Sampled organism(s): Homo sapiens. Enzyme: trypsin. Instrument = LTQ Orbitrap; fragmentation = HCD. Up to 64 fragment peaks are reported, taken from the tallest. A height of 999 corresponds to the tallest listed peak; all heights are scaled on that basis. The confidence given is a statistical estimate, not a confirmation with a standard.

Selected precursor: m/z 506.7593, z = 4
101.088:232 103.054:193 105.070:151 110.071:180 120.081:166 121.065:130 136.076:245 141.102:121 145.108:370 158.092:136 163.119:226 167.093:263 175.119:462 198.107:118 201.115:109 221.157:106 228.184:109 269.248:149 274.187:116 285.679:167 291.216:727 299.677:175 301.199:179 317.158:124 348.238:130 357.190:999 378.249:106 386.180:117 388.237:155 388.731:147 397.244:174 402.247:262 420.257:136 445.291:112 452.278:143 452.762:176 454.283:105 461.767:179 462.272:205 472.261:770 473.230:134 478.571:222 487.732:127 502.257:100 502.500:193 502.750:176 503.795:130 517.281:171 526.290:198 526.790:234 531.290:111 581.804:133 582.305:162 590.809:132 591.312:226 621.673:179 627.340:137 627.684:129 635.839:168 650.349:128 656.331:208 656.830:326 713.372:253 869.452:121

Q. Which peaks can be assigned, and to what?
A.
- y1+ +R, 175.119
- y5++, 397.244
- y6++ +E, 461.767
- y7++ +E, 526.290
- y8++ +E, 590.809
- y9++ +M, 656.331
- b4++, 299.677
- b5+ +D, 713.372
- b5++, 357.190
- y1-NH3+, 158.092
- y5-NH3++, 388.731
- y6-H2O++, 452.762
- y7-H2O++, 517.281
- y8-H2O++, 581.804
- b3-NH3+, 452.278
- p-H2O++++, 502.257
- p-NH3++++, 502.500
- F immonium, 120.081
- whole tag, 145.108
- y6++ M+1, 462.272
- p-NH3++++ M+1, 502.750
- y7++ M+1, 526.790
- y8-H2O++ M+1, 582.305
- y9++ M+1, 656.830

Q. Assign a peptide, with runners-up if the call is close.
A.
1. (itraq4)-RPAEDMEEEQAFK(itraq4)R | 0.99

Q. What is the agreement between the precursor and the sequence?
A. The error is +2.2 ppm, given a calculated m/z of 506.7582.

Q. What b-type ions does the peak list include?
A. b4 and b5.

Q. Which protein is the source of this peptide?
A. Heterogeneous nuclear ribonucleoprotein K (HNRNPK, P61978), residues 22 to 35.